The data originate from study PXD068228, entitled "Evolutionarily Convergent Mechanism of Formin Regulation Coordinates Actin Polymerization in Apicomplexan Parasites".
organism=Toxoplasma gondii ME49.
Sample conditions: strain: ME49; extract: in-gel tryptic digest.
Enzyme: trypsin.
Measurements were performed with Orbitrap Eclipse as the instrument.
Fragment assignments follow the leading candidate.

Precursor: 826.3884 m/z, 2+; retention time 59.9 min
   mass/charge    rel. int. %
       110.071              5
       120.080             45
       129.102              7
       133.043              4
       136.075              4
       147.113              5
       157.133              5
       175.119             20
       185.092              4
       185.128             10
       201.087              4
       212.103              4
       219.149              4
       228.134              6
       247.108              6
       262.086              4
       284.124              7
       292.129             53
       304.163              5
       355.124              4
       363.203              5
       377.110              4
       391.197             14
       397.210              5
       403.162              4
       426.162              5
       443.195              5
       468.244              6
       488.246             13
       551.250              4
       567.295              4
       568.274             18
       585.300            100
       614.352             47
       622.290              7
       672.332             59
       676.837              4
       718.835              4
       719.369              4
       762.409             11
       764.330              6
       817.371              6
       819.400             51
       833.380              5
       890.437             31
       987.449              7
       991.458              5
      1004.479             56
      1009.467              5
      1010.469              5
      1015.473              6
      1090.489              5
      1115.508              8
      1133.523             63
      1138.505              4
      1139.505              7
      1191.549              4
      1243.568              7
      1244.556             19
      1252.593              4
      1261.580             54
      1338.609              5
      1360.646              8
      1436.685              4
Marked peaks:
| m/z | ion |
|---|---|
| 120.080 | Imm-F |
| 175.119 | y1 |
| 185.092 | int SP |
| 228.134 | int VQ |
| 292.129 | b3 |
| 304.163 | y2 |
| 363.203 | a4 |
| 391.197 | b4 |
| 488.246 | y4 |
| 567.295 | y5-H2O |
| 568.274 | y5-NH3 |
| 585.300 | y5 |
| 622.290 | y11-H2O++ |
| 672.332 | y6 |
| 819.400 | y7 |
| 833.380 | b8 |
| 890.437 | y8 |
| 987.449 | y9-NH3 |
| 1004.479 | y9 |
| 1115.508 | y10-H2O |
| 1133.523 | y10 |
| 1243.568 | b12-H2O |
| 1244.556 | b12-NH3 |
| 1261.580 | b12 |
| 1360.646 | y12 |
Suggested sequence: SGFVQENAFSPPSER, probability 0.99
Modifications: none
Chemical formula: C72H106N20O25
Theoretical neutral mass: 1650.7638 Da
Error: -0.9 ppm
Share of listed intensity explained: 73%
Cleavages seen: 12 of 14
Taxon: Toxoplasma gondii
Stretches of unproven order: S1-F3